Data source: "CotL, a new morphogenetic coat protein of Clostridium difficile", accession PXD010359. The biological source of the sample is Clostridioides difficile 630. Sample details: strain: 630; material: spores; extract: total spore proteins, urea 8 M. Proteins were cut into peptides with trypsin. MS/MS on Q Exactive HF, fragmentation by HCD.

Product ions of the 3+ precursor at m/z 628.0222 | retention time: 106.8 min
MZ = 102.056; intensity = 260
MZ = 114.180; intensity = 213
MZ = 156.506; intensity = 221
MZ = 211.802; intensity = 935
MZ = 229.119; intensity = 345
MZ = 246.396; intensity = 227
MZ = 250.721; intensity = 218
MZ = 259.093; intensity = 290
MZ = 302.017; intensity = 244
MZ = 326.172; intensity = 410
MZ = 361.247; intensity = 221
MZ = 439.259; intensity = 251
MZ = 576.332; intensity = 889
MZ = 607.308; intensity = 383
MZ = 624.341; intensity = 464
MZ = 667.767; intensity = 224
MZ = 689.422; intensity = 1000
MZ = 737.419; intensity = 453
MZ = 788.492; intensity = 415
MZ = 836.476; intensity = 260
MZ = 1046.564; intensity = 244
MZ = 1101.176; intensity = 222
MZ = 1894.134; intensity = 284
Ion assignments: {"361.25": "y(3) +LTK", "576.33": "y(5) +TN", "689.42": "y(6) +L", "788.49": "y(7) +V", "1046.56": "y(9) +EE", "624.34": "b(6)", "737.42": "b(7) +I", "836.48": "b(8) +V", "607.31": "b(6)-NH3", "229.12": "int DI", "259.09": "int EE", "326.17": "int PDI", "439.26": "int PDII", "102.06": "imm. E"}
Best candidate: LANPDIIVEEVLTNLTK
Est. probability: 0.90
Mods: none; Chemical formula: C84H144N20O28; Monoisotopic mass: 1881.0459 Da; Explained intensity: 68%; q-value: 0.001; Protein match: Coenzyme A biosynthesis bifunctional protein CoaBC (coaBC, Q182S7); Position in protein: 165-181; Taxon: Clostridioides difficile; Observed mass: 1881.045 Da; Order not fixed by the main ion series: L1-I6, T13-N14, L15-K17